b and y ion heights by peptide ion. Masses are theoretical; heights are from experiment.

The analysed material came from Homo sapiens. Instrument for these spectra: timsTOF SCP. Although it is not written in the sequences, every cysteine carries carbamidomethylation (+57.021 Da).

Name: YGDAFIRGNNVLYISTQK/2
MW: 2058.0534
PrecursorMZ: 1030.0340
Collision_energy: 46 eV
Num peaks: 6
463.251 100 y4
554.225 53 b5
739.398 33 y6
823.410 34 b7
951.551 34 y8
1108.517 29 b10

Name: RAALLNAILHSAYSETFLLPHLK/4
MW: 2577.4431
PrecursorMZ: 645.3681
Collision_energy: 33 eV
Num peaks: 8
412.261 49 b8²⁺
494.309 35 y4
616.367 69 b12²⁺
720.477 41 y6
805.936 100 b15²⁺
823.515 38 b8
867.545 58 y7
1073.658 42 b10

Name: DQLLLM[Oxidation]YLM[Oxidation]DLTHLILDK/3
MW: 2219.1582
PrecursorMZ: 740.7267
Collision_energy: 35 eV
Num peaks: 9
244.093 34 b2
357.177 71 b3
470.261 55 b4
534.308 100 y9²⁺
583.345 85 b5
745.900 49 y12²⁺
875.960 45 y14²⁺
932.502 17 y15²⁺
1214.645 7 y10

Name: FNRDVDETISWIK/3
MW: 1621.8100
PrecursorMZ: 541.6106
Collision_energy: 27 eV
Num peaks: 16
223.642 56 y3²⁺
260.197 50 y2
374.175 47 b6²⁺
374.224 60 y6²⁺
446.276 22 y3
489.220 36 b8²⁺
533.247 16 b4
533.308 100 y4
632.315 21 b5
646.392 4 y5
747.342 30 b6
747.440 40 y6
876.385 16 b7
876.483 44 y7
977.432 29 b8
1177.548 20 b10